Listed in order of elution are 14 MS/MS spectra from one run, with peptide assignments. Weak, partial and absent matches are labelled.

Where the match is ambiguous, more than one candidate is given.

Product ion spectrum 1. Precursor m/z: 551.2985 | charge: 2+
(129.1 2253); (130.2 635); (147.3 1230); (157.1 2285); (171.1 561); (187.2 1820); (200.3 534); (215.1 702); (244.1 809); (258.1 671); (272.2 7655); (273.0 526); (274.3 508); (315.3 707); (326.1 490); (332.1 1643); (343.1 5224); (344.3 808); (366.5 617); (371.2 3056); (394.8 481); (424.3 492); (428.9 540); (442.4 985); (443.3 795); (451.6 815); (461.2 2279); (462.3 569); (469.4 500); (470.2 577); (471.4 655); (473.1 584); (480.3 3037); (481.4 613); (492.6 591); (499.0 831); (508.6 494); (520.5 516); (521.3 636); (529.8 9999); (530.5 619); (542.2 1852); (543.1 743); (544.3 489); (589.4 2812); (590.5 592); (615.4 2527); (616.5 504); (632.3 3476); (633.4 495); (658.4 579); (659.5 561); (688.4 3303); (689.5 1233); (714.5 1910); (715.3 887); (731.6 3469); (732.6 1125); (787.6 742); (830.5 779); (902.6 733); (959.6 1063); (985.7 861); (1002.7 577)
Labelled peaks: y(1) +K 147.3 | y(3) +GQ 332.1 | y(4) +E 461.2 | y(5) +K[+43.0058] 632.3 | y(6) +V 731.6 | y(7) +V 830.5 | y(9) +GD 1002.7 | b(2) +VG 157.1 | b(3) +D 272.2 | b(4) +V 371.2 | b(5) +V 470.2 | y(2)-NH3 258.1 | y(5)-NH3 615.4 | y(6)-NH3 714.5 | a(3) 244.1 | a(4) 343.1 | a(2) or y(1)-H2O 129.1 | p-H2O^2 542.2 | y(4) isotope 462.3 | y(5)-NH3 isotope 616.5 | y(5) isotope 633.4 | y(6)-NH3 isotope 715.3 | y(6) isotope 732.6
Putative peptide: VGDVVK[+43.0058]EGQK, probability 90%

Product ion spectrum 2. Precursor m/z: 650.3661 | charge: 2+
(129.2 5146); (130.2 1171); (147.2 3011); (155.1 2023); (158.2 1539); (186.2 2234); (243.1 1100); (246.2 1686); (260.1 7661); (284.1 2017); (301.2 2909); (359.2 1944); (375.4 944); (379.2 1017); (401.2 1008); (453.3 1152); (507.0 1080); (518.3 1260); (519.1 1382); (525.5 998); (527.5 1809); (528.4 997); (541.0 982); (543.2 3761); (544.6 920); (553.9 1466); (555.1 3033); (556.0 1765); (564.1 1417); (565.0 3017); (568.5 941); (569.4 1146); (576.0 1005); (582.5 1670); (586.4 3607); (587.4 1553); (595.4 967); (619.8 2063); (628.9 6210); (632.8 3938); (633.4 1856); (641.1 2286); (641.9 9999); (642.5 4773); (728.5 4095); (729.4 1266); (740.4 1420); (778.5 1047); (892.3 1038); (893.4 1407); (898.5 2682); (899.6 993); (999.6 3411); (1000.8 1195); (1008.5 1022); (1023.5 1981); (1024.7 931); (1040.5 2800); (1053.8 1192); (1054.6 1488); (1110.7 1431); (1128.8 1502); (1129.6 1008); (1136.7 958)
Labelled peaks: y(1) +K 147.2 | y(2) +L 260.1 | y(3) +D 375.4 | y(5) +PA 543.2 | y(7) +GK 728.5 | y(9) +GI 898.5 | y(10) +T 999.6 | y(11) +E 1128.8 | y(11)^2 565.0 | b(2) +[+43.0058]-KE 301.2 | b(10) 1040.5 | y(1)-H2O 129.2 | y(2)-NH3 243.1 | y(11)-H2O 1110.7 | b(2)-NH3 284.1 | b(7)-NH3 740.4 | b(10)-NH3 1023.5 | b(11)-NH3 1136.7 | p-H2O^2 641.9 | y(7) isotope 729.4 | y(9) isotope 899.6 | y(10) isotope 1000.8 | y(11) isotope 1129.6
Putative peptide: [+43.0058]-KETGIGKPADLK, probability 55%; alternatively K[+43.0058]ETGIGKPADLK, probability 30%

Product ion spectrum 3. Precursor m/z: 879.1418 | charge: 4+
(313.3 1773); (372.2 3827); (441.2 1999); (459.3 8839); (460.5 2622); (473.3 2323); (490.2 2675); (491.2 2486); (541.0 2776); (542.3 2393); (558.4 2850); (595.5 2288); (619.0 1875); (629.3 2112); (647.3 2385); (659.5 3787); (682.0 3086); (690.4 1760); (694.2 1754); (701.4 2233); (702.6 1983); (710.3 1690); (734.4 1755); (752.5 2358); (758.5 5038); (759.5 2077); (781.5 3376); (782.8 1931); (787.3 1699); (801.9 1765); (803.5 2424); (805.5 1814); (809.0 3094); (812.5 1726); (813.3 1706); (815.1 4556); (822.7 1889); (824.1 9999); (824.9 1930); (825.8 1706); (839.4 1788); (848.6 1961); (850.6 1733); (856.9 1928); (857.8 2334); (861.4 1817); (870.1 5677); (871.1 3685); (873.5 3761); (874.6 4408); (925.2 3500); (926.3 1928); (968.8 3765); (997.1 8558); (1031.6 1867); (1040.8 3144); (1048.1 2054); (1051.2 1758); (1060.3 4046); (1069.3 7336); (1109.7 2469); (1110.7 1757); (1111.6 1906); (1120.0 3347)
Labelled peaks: no ion series assigned
Putative peptide: no confident match

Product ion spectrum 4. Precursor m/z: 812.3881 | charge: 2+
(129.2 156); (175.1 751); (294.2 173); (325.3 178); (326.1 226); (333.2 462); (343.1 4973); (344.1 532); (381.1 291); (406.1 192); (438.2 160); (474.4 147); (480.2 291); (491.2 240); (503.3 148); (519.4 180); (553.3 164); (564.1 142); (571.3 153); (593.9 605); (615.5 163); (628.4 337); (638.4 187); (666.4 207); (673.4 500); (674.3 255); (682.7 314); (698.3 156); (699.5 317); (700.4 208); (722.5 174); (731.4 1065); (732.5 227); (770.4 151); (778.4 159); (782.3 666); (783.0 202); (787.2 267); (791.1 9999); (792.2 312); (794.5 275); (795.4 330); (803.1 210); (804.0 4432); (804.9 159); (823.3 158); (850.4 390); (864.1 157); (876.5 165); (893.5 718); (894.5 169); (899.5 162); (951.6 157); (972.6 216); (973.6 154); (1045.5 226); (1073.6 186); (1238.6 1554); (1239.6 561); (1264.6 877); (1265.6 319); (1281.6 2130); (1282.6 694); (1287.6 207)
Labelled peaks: y(1) +R 175.1 | y(3) +PA 343.1 | y(6) +IC[+57.0215]D 731.4 | y(9) +QAD 1045.5 | y(11) +LE 1287.6 | b(6) 778.4 | b(7) +D 893.5 | b(10) +IC[+57.0215]D 1281.6 | y(3)-NH3 326.1 | b(10)-NH3 1264.6 | y(6) isotope 732.5 | b(7) isotope 894.5 | b(10)-NH3 isotope 1265.6 | b(10) isotope 1282.6
Putative peptide: [+43.0058]-HRLEQADIC[+57.0215]DPAR, probability 60%

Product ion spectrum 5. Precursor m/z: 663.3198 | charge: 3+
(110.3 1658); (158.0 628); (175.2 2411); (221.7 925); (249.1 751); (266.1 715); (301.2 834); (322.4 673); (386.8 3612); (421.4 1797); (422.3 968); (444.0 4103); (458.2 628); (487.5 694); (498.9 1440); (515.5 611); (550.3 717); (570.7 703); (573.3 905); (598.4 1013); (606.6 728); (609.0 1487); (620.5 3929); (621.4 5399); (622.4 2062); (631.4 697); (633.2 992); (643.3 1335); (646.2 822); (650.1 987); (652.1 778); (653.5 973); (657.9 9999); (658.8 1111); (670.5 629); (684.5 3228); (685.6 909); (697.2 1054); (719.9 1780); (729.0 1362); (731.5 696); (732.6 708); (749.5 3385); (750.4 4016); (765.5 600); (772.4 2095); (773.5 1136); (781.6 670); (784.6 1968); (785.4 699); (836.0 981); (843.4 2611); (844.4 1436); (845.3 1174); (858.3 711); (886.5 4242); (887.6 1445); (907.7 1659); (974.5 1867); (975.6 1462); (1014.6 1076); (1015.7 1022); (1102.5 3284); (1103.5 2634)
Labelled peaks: y(1) +R 175.2 | y(3) +FV 421.4 | y(4) +E 550.3 | y(5) +A 621.4 | y(6) +Q 749.5 | y(7) +H 886.5 | y(7)^2 444.0 | y(8) +Q 1014.6 | y(9)^2 +M 573.3 | y(10)^2 +A 609.0 | b(2) +[+57.0215]-SR 301.2 | b(5) +DVQ 643.3 | b(5)^2 322.4 | b(6) +E 772.4 | b(6)^2 386.8 | b(7) +A 843.4 | b(8) +M 974.5 | b(9) +Q 1102.5 | b(10)^2 +H 620.5 | b(11)^2 +Q 684.5 | b(12)^2 +A 719.9 | b(13)^2 +E 784.6 | b(15)^2 +FV 907.7 | y(6)-H2O 731.5 | y(8)-H2O^2 498.9 | imm. H 110.3 | y(5) isotope 622.4 | b(6) isotope 773.5 | y(7) isotope 887.6 | b(8) isotope 975.6 | b(9) isotope 1103.5
Putative peptide: [+57.0215]-SRDVQEAMQHQAEFVR, probability 45%

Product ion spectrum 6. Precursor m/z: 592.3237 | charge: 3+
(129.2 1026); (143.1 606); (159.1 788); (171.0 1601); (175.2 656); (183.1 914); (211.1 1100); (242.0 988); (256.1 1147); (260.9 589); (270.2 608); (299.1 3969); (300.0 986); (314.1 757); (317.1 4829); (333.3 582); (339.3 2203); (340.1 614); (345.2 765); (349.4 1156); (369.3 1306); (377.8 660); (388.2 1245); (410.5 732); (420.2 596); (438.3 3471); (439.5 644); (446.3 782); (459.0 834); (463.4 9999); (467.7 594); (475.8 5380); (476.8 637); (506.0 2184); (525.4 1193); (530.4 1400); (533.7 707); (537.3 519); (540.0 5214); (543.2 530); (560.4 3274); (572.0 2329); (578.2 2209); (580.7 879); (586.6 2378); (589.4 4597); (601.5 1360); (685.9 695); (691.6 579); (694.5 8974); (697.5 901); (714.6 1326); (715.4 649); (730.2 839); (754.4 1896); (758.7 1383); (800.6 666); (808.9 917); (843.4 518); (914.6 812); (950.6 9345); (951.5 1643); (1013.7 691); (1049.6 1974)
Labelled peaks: y(1) +R 175.2 | y(3) +LG 345.2 | y(4) +T 446.3 | y(5) +N 560.4 | y(6) +H 697.5 | y(6)^2 349.4 | y(7) +G 754.4 | y(7)^2 377.8 | y(9) +PV 950.6 | y(9)^2 475.8 | y(10) +V 1049.6 | y(10)^2 525.4 | y(11)^2 +K 589.4 | y(13)^2 +PI 694.5 | y(13)^3 463.4 | y(14)^2 +A 730.2 | y(15)^2 +G 758.7 | y(15)^3 506.0 | y(16)^2 +T 808.9 | b(1) +[+43.0058]-D 159.1 | b(3) +TG 317.1 | b(4) +A 388.2 | b(11)^2 540.0 | b(2)-H2O 242.0 | b(3)-H2O 299.1 | p-H2O^3 586.6 | y(9) isotope 951.5
Putative peptide: [+43.0058]-DTGAPIKVPVGHNTLGR, probability 90%

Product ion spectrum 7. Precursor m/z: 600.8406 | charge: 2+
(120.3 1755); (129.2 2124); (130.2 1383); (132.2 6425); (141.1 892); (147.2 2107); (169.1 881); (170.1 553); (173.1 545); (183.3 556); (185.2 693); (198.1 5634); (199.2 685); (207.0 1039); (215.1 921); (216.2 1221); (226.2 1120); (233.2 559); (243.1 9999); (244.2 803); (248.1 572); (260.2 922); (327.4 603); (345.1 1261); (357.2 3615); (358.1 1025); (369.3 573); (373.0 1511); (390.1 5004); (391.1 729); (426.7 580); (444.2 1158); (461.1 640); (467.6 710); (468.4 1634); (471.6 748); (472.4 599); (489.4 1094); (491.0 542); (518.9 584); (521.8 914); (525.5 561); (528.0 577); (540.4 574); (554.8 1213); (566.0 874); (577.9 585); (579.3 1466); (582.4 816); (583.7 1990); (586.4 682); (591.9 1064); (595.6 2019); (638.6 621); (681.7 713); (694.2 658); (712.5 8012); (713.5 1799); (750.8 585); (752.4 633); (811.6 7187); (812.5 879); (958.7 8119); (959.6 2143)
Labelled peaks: y(1) +K 147.2 | y(2) +I 260.2 | y(3) +P 357.2 | y(6) +LNQ 712.5 | y(7) +V 811.6 | y(8) +F 958.7 | b(2) +[+57.0215]-GQ 243.1 | b(3) +F 390.1 | b(4) +V 489.4 | y(1)-H2O 129.2 | y(4)-NH3 468.4 | y(5)-NH3 582.4 | b(2)-NH3 226.2 | a(2) 215.1 | p-H2O^2 591.9 | imm. F 120.3 | y(3) isotope 358.1 | b(3) isotope 391.1 | y(6) isotope 713.5 | y(7) isotope 812.5 | y(8) isotope 959.6
Putative peptide: [+57.0215]-GQFVLNQPIK, probability 65%

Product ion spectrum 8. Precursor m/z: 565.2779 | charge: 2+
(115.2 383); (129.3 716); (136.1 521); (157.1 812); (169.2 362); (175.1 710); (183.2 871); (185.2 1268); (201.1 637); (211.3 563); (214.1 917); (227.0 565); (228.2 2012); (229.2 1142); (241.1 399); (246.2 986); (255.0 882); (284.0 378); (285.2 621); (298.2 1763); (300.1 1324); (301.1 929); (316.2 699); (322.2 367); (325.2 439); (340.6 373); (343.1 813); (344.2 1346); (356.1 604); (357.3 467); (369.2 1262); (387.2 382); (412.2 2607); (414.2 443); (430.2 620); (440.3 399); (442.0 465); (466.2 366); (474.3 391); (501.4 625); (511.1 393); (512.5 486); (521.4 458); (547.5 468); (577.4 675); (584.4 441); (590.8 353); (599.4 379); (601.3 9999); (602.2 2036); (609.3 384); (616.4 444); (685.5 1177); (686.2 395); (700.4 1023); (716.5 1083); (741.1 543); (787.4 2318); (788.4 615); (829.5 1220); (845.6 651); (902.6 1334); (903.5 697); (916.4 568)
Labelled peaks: y(1) +R 175.1 | y(2) +A 246.2 | y(5) +PEE 601.3 | y(6) +V 700.4 | y(7) +S 787.4 | b(1) +[+43.0058]-A 115.2 | b(2) +L 228.2 | b(3) +D 343.1 | b(4) +S 430.2 | y(1)-H2O 157.1 | b(3)-H2O 325.2 | b(4)-H2O 412.2 | y(5) isotope 602.2 | y(7) isotope 788.4
Putative peptide: [+43.0058]-ALDSVPEEAR, probability 85%

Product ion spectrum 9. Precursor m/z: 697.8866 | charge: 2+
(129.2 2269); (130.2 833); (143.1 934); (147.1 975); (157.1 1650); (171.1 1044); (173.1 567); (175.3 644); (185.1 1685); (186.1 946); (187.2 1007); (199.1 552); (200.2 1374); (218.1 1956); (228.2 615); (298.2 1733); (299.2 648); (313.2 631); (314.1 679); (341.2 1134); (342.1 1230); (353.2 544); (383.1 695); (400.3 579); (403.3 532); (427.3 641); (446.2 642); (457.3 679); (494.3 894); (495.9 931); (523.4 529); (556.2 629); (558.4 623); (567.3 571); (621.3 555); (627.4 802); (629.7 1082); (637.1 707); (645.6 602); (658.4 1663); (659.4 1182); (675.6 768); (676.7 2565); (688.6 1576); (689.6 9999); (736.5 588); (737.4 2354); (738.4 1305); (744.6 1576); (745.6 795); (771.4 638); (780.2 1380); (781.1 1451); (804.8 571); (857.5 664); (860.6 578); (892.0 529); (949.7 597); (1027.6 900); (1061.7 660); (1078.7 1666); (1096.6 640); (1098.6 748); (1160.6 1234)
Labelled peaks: y(1) +K 147.1 | y(2) +A 218.1 | y(4) +EV 446.2 | y(6) +PD 658.4 | y(10) 1096.6 | b(1) +[+43.0058]-R 200.2 | b(6) 737.4 | b(9) +PDE 1078.7 | y(1)-H2O 129.2 | b(5)-NH3 621.3 | b(9)-NH3 1061.7 | b(10)-NH3 1160.6 | b(6) isotope 738.4
Putative peptide: [+43.0058]-RVPELVPDEVAK, probability 60%

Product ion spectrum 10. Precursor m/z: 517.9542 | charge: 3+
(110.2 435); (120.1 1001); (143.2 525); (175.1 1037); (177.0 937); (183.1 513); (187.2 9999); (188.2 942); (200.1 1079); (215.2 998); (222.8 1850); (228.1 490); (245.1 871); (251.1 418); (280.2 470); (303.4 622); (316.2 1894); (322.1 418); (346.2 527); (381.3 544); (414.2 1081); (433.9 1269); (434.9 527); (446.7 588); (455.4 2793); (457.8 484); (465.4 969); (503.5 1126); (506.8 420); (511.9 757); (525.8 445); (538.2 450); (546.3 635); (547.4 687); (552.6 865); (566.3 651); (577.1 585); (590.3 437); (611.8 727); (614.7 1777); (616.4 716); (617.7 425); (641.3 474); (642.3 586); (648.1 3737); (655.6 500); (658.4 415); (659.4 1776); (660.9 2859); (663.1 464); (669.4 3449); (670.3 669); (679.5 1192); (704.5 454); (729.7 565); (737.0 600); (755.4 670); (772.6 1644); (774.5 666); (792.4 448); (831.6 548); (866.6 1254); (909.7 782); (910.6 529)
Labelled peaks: y(1) +R 175.1 | y(2) +K[+43.0058] 346.2 | y(4) +AE 546.3 | y(5) +L 659.4 | y(6) +L 772.6 | y(7) +H 909.7 | y(7)^2 455.4 | y(9)^2 +AI 547.4 | y(10)^2 +E 611.8 | y(11)^2 +D 669.4 | b(2) +TI 215.2 | a(2) 187.2 | imm. H 110.2 | y(7) isotope 910.6
Putative peptide: TIDEAIHLLAEK[+43.0058]R, probability 80%

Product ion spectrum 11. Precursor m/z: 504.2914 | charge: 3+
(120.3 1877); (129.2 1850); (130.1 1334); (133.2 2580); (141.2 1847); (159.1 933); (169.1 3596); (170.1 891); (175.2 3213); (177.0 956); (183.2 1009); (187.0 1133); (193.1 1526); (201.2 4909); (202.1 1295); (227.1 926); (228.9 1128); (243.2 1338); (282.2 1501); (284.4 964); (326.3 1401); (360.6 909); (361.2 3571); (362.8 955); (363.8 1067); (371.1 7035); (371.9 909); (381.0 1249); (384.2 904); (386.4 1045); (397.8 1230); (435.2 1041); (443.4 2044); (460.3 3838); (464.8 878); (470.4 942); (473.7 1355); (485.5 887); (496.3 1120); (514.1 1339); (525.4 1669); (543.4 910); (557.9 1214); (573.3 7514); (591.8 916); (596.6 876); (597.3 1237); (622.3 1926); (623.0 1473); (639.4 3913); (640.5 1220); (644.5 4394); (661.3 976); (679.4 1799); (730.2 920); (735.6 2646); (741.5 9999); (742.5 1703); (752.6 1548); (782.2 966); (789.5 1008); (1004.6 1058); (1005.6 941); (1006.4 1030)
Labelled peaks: y(1) +R 175.2 | y(3) +GE 361.2 | y(4) +V 460.3 | y(5) +I 573.3 | y(6) +A 644.5 | y(7) +P 741.5 | y(7)^2 371.1 | y(10)^2 +ATL 514.1 | b(2) +AK[+43.0058] 243.2 | b(6)-H2O 639.4 | b(6)-H2O isotope 640.5 | y(7) isotope 742.5
Putative peptide: AK[+43.0058]EIATLPAIVGER, probability 55%; alternatively [+43.0058]-AKEIATLPAIVGER, probability 25%

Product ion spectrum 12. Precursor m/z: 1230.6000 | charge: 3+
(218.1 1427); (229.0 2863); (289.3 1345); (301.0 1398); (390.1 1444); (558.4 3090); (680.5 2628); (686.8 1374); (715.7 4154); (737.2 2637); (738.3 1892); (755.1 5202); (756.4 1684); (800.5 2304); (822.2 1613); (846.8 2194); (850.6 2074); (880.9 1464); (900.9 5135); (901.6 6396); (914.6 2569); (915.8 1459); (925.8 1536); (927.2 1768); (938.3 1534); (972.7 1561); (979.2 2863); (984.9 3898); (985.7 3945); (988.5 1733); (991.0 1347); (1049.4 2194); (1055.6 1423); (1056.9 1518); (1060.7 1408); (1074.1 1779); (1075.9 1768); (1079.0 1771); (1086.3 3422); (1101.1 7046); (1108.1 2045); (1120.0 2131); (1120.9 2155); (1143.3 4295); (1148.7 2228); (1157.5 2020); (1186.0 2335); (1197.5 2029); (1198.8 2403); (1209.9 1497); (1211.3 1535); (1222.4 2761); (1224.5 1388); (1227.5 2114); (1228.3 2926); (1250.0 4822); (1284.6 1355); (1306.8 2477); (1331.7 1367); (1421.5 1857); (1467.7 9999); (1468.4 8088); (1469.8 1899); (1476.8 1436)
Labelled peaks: y(2) +AK 218.1 | y(5) +PNE 558.4 | y(8) +EVK 914.6 | y(9) +A 985.7 | y(12) +AAA 1198.8 | y(14)^2 +AC[+57.0215] 715.7 | y(20)^2 984.9 | y(22)^2 +GS 1056.9 | y(26)^2 1250.0 | y(30)^2 1467.7 | y(36)^3 1143.3 | b(4) 390.1 | y(19)-H2O^2 927.2 | y(8) isotope 915.8
Putative peptide: TC[+57.0215]AGPGPNPPQIEGVTGSPADLAAAC[+57.0215]AAAAEVKPNEAK isolated at M+2, probability 90%

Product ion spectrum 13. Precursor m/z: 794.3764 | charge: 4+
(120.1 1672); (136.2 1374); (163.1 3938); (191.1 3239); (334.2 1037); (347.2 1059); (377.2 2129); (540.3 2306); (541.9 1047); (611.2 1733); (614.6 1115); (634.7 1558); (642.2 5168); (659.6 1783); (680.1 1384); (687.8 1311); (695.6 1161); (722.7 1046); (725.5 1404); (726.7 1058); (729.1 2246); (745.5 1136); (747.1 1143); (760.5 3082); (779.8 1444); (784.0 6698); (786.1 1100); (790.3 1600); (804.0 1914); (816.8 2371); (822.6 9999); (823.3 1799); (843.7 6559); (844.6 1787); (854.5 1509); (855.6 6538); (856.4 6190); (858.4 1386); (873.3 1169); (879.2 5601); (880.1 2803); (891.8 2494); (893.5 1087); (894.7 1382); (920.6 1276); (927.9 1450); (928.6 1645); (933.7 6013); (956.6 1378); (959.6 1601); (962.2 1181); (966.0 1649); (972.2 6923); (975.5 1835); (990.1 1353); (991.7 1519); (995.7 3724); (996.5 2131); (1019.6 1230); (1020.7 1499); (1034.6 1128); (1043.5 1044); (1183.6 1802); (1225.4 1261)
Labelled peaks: y(3) +ATR 347.2 | y(6) +HQI 725.5 | y(7) +E 854.5 | y(10) +EEA 1183.6 | y(15)^2 843.7 | y(16)^2 +V 893.5 | y(17)^2 +H 962.2 | y(18)^2 +D 1019.6 | y(20)^3 +KI 760.5 | y(23)^3 +VGE 855.6 | y(24)^3 +A 879.2 | y(25)^3 +Y 933.7 | y(26)^3 +D 972.2 | y(27)^3 +A 995.7 | b(1) +[+43.0058]-F 191.1 | b(3) +AD 377.2 | b(4) +Y 540.3 | b(5) +A 611.2 | b(12)^2 695.6 | a(1) 163.1 | b(18)^2 or a(9) 996.5 | p-H2O^4 790.3 | imm. F 120.1 | imm. Y 136.2
Putative peptide: [+43.0058]-FADYAVGEKIDHVDGMTVEEAEHQIATR, probability 85%

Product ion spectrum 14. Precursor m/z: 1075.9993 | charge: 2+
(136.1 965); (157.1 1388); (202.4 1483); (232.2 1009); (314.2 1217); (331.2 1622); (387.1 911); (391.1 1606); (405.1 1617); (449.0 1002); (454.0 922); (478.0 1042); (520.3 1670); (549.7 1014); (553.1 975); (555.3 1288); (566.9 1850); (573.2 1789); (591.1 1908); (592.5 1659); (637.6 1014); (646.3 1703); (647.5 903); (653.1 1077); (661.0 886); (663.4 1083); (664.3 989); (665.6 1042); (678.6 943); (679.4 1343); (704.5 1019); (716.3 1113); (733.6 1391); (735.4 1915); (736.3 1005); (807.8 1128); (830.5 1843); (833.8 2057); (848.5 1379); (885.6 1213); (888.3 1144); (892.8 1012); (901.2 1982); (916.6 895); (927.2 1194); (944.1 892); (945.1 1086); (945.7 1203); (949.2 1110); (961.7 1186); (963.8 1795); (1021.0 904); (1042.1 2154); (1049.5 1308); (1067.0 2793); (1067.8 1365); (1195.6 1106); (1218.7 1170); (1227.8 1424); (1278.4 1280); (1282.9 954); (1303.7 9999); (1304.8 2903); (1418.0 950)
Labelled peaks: y(3) +SER 391.1 | y(4) +E 520.3 | y(5) +A 591.1 | y(6) +L 704.5 | y(8) +LA 888.3 | y(9) +G 945.7 | y(12) +PTC[+57.0215] 1303.7 | b(4) 405.1 | b(7) +C[+57.0215]VA 735.4 | b(8) +L 848.5 | y(1)-H2O 157.1 | y(5)-H2O 573.2 | b(4)-H2O 387.1 | b(6)-H2O 646.3 | b(8)-H2O 830.5 | p-H2O^2 1067.0 | b(6)-H2O isotope 647.5 | b(7) isotope 736.3 | y(12) isotope 1304.8
Putative peptide: N[+0.9840]SMAC[+57.0215]VALPTC[+57.0215]GLALAESER, probability 95%

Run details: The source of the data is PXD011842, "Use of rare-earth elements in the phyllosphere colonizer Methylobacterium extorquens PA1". The specimen is from Methylorubrum extorquens PA1. Sample conditions: strain: PA1; material: bacterial cells. Proteins were cut into peptides with trypsin. The instrument in this experiment was Orbitrap Fusion; ions were fragmented by HCD. Fragment m/z values are accurate only to about 0.5.